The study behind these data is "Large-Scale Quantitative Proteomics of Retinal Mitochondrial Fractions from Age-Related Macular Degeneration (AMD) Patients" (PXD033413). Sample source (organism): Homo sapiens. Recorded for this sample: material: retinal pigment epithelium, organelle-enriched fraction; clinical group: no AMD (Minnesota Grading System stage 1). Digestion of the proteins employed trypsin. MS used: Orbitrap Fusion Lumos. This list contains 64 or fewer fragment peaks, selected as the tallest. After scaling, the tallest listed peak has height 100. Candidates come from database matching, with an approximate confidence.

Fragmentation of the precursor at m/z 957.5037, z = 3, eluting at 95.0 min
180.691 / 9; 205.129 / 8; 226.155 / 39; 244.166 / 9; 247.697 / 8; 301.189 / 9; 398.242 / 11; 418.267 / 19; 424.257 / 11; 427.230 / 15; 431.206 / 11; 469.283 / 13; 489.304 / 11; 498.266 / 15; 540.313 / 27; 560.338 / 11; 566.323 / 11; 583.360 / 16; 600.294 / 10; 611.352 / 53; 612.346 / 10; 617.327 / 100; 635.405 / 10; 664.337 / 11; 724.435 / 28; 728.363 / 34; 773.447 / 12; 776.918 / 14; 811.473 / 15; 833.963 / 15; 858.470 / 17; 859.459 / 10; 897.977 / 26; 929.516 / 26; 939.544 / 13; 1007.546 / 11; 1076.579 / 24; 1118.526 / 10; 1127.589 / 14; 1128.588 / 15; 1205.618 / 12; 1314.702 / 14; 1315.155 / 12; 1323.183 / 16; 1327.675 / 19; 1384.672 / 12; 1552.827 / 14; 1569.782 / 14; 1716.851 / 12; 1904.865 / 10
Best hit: PKPINVRVTTMDAELEFAIQPNTTGK
Confidence: 0.90
Calculated mass: 2869.5008 Da; Backbone bonds with an ion: 7 of 25; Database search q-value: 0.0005
Identified fragments:
226.16 b(2)
424.26 int(PINV)
600.29 y(6)-NH3
617.33 y(6)
728.36 y(7)-NH3
776.92 b(14)^2
858.47 y(8)
897.98 b(16)^2
929.52 y(9)
1076.58 y(10)
1127.59 b(20)^2
1205.62 y(11)
1323.18 y(24)^2
1552.83 b(14)